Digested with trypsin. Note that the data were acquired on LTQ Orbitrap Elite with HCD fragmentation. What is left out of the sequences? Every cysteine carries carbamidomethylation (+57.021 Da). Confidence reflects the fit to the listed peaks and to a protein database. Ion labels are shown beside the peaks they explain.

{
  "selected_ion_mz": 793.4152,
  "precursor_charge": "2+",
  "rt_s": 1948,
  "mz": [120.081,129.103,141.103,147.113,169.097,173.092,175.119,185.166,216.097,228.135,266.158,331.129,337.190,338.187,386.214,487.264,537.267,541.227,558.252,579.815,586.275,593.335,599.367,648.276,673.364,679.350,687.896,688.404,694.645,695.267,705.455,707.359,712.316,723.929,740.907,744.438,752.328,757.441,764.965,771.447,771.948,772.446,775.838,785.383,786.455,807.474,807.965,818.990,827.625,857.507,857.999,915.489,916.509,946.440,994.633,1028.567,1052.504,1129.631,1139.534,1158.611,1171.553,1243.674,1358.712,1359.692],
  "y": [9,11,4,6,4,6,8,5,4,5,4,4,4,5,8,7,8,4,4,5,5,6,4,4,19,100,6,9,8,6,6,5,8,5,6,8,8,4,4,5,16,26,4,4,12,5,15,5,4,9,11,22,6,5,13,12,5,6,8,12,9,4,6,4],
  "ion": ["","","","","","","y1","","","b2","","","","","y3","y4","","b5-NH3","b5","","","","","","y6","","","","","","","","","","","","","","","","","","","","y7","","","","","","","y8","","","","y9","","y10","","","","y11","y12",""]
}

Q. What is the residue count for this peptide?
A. It has 14 residues.

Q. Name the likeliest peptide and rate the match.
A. LNDNTIEISVTPNR - 99%